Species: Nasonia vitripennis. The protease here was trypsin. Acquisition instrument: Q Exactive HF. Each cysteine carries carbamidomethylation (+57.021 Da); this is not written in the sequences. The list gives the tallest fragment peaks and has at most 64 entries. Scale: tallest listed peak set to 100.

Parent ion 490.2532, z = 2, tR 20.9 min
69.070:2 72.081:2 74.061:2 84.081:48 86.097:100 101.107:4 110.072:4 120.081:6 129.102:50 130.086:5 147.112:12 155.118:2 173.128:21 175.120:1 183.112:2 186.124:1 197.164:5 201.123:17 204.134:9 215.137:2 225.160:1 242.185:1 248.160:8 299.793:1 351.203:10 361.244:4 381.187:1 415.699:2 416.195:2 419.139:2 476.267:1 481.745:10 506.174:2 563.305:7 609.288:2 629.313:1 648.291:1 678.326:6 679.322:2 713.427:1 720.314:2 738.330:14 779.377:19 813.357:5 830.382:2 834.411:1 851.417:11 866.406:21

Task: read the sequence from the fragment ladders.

With m/z 490.2532 and charge 2+, the precursor has a neutral mass of 978.492 Da.

Stepping through the y ions from the C-terminus, beginning from water plus a proton (19.018):
y1 147.112: +128.094 = K
y2 248.160: +101.048 = T
y3 361.244: +113.084 = L/I
y4 476.267: +115.023 = D
y5 563.305: +87.038 = S
y6 678.326: +115.021 = D
y7 779.377: +101.051 = T
y8 866.406: +87.029 = S
Final y -> MH+: 113.09 = L/I

Assigned peptide ISTDSDITK, theoretical mass 978.487 Da. Caveat: nothing in these steps tells L from I.

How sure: confident
Fragment matches: {"imm T": 74.061, "imm K-17": 84.081, "imm L/I": 86.097, "imm K": 101.107, "y1-18": 129.102, "y1-17": 130.086, "y1": 147.112, "a2": 173.128, "b2-18": 183.112, "b2": 201.123, "int IT": 215.137, "y2": 248.160, "y3": 361.244, "y7-18^2": 381.187, "int TDSD": 419.139, "y4": 476.267, "y5": 563.305, "y6": 678.326, "y7": 779.377, "y8": 866.406}
Probably mixed in: KLEEEFGK, charge 2, m/z 490.26; its peaks: y2 204.134, b2 242.185, y3 351.203, y5 609.288, b5 629.313, y6 738.330, y7 851.417